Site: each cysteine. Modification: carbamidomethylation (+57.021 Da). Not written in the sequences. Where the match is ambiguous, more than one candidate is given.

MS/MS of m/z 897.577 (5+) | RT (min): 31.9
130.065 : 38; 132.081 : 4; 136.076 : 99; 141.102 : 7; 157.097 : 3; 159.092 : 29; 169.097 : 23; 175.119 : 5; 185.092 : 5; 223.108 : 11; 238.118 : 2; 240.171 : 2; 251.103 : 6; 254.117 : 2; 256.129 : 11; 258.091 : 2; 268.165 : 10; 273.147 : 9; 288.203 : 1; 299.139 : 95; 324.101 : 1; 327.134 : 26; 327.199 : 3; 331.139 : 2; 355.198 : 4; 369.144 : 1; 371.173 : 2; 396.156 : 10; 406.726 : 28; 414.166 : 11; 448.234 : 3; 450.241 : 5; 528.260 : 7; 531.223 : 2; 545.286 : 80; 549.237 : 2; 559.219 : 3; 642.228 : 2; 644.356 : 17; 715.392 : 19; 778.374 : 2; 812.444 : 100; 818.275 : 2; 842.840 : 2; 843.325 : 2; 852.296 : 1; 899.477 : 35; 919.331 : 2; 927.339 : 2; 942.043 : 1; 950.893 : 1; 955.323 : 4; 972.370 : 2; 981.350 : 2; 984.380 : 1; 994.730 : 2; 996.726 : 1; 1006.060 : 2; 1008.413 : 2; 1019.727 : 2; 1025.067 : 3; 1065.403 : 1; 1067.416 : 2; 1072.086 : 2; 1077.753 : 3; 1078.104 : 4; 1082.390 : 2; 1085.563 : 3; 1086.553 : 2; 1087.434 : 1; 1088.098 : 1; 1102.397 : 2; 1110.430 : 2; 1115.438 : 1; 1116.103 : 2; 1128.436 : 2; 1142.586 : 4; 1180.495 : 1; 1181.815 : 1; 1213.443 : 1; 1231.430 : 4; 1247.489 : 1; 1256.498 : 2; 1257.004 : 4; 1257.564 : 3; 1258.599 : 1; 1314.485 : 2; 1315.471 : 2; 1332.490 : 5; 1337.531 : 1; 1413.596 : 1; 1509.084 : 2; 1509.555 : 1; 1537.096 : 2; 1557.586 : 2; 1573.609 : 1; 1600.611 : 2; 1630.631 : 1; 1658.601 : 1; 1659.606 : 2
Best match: YYSYYCDEHFETPSGSYWDHIHCTQDGWSPAVPCLR
Confidence in the match: fairly confident
Modifications: only the fixed ones
Theoretical neutral mass: 4482.8470 Da
Bond coverage: 13 of 35
Organism: Homo sapiens
Neutral mass: 4482.849 Da
Labelled peaks: 812.444 -> y7, 136.076 -> imm. Y, 299.139 -> a2, 545.286 -> y4, 899.477 -> y8, 159.092 -> imm. W, 406.726 -> y7^2+, 327.134 -> b2, 169.097 -> int PA, 715.392 -> y6, 644.356 -> y5, 414.166 -> b3, 223.108 -> int YS-CO, 256.129 -> int SPA, 268.165 -> int PAV, 396.156 -> b3-H2O, 273.147 -> y4^2+, 141.102 -> int PA-CO, 528.260 -> y4-NH3, 251.103 -> int YS, 175.119 -> y1, 185.092 -> int PS, 450.241 -> y8^2+, 355.198 -> int SPAV, 1142.586 -> y10, 1085.563 -> y9, 157.097 -> int PS-CO, 448.234 -> y3, 559.219 -> b4-H2O, 258.091 -> int PC, 1659.606 -> b12 iso1, 371.173 -> int WSP, 331.139 -> int GWS, 238.118 -> int SPA-H2O, 288.203 -> y2, 324.101 -> int YC, 1658.601 -> b12

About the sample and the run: The specimen is from Homo sapiens. Experimental condition: material: serum; clinical group: HLA-conferred type 1 diabetes risk; time: time of delivery. The proteins had been digested by trypsin. Instrument: Q Exactive HF; fragmentation: HCD.